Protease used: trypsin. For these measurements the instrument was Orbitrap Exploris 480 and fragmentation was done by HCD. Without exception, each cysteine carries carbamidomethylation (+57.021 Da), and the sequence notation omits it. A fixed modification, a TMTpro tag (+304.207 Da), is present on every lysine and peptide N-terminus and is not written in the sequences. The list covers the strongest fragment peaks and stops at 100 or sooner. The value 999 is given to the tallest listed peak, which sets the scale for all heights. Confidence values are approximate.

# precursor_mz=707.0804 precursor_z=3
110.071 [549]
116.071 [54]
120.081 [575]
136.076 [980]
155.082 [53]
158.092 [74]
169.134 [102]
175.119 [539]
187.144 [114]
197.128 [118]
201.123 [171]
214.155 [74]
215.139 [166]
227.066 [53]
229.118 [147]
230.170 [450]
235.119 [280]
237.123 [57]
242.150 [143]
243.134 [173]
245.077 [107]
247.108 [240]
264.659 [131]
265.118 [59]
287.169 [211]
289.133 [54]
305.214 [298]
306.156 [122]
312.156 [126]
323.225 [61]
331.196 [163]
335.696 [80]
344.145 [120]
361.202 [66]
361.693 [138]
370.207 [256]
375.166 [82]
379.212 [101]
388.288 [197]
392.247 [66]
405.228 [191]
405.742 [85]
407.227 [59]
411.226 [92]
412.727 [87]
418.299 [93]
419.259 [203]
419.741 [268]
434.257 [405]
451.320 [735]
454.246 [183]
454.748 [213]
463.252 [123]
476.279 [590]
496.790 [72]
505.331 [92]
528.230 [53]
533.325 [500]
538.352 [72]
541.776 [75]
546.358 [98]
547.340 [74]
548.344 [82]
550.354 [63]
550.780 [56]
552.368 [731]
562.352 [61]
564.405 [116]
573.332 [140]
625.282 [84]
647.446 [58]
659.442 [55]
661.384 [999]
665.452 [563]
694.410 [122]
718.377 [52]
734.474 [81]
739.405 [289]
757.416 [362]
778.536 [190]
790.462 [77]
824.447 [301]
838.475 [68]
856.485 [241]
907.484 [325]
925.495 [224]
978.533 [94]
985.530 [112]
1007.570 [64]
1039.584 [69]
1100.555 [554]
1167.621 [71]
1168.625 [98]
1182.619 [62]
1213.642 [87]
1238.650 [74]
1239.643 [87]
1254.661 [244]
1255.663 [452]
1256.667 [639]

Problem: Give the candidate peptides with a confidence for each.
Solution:
  NGPPSVEDLQILTK (prob. 99%)

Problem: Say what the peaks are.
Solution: 305.214 -> cleaved tag | 344.145 -> int(VED) | 419.259 -> b1 | 451.320 -> y1 | 476.279 -> b2 | 528.230 -> int(PSVED) | 552.368 -> y2 | 573.332 -> b3 | 625.282 -> int(PPSVED) | 647.446 -> y3-H2O | 665.452 -> y3 | 739.405 -> b5-H2O | 757.416 -> b5 | 778.536 -> y4 | 838.475 -> b6-H2O | 856.485 -> b6 | 985.530 -> b7 | 1100.555 -> b8 | 1213.642 -> b9

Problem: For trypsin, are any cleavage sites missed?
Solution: No, none.

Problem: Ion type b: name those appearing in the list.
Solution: b1, b2, b3, b5, b6, b7, b8 and b9.

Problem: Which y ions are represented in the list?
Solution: y1, y2, y3 and y4.

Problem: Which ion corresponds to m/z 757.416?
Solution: What appears at m/z 757.416 is b5, namely the first 5 residues (NGPPS), charge 1+.